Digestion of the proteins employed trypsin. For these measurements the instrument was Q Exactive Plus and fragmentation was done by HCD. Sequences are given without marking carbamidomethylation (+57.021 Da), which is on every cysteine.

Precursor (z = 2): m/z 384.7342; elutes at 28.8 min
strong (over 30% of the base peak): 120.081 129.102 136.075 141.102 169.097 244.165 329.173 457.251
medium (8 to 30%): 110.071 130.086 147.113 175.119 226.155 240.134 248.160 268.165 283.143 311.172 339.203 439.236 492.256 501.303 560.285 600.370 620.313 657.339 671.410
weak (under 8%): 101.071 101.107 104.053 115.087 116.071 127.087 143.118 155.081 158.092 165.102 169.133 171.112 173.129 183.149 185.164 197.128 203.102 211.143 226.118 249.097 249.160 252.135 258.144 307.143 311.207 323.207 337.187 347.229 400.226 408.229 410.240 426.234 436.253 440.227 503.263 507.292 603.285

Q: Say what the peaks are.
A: K immonium (101.107), y1-H2O (129.102), y1-NH3 (130.086), a2 (141.102), y1 (147.113), b2 (169.097), y2-H2O (226.155), internal-VAS-H2O (240.134), y2 (244.165), internal-VAS (258.144), b3 (268.165), a4 (311.207), b4 (339.203), b5 (426.234), y5 (501.303), b6-H2O (507.292), y6 (600.370), y7 (671.410)

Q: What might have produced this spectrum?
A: {"PAVASVPK": "99%"}

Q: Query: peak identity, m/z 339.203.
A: That's b4 at m/z 339.203, in other words the first 4 residues (PAVA), charge 1+.

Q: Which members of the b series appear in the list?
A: b2, b3, b4 and b5.

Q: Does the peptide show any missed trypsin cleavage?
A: There are none.